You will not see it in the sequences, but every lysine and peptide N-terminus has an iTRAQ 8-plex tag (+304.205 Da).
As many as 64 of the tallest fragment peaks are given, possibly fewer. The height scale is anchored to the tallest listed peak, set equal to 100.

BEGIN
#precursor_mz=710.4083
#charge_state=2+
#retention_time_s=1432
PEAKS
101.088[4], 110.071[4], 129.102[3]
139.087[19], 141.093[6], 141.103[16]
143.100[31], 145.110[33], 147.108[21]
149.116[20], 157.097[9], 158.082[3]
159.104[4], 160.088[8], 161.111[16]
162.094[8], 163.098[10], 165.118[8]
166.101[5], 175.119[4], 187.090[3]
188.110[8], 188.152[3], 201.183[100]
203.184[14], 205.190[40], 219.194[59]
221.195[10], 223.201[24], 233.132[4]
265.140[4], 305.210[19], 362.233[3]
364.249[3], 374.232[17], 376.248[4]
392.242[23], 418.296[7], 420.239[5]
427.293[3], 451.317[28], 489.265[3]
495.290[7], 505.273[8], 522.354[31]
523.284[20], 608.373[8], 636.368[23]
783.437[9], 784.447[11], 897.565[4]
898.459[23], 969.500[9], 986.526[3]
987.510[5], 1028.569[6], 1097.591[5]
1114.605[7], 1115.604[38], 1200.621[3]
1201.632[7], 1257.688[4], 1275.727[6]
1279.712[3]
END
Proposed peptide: SMLFDAK [very strong]
Modified residues: only the fixed ones | Elemental formula: C50[13C]14H106N14[15N]2O17S | Calculated mass: 1418.8053 Da | Matched intensity: 27% | Cleavages seen: 6 of 6
What each peak is: y1 = 451.317, y2 = 522.354, y4 = 784.447, y6 = 1028.569, b1 = 392.242, b2 = 523.284, b3 = 636.368, b4 = 783.437, b5 = 898.459, b6 = 969.500, b2-H2O = 505.273, a1 = 364.249, a2 = 495.290, a3 = 608.373, cleaved tag = 305.210

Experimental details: Sample species: Acanthochromis polyacanthus. The sample: material: whole brain; time: juvenile, 5 weeks old; extract: protein, tryptic peptides, SCX fractionated; mixed channels: control and elevated CO2 (short-term, long-term, inter-generational) for sensitive and tolerant parental phenotypes. Digestion protease: trypsin. What were the spectra measured on? Q Exactive HF.